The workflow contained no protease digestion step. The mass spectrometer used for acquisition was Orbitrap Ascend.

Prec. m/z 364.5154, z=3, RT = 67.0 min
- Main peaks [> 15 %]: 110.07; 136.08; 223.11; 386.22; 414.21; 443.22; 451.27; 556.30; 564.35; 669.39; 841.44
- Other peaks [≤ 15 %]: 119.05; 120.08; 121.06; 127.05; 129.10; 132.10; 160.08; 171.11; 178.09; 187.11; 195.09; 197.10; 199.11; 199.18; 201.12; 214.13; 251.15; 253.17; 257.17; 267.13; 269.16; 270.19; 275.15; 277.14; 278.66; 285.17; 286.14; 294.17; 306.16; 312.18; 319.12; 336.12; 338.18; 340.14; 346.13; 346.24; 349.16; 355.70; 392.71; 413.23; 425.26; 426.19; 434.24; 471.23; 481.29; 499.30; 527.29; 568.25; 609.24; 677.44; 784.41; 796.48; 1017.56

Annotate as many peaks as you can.
110.07 → immonium H
136.08 → immonium Y
223.11 → a2
251.15 → internal-LH
278.66 → y4++
286.14 → internal-GDI
294.17 → internal-HR
306.16 → y2
336.12 → internal-YGD
392.71 → y6++
426.19 → y3-NH3
443.22 → y3
556.30 → y4
669.39 → y5
784.41 → y6
841.44 → y7

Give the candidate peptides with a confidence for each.
SYGDILHRM - 0.99

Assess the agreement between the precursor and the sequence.
Taking 364.5149 as the calculated m/z, the error equals +1.3 ppm.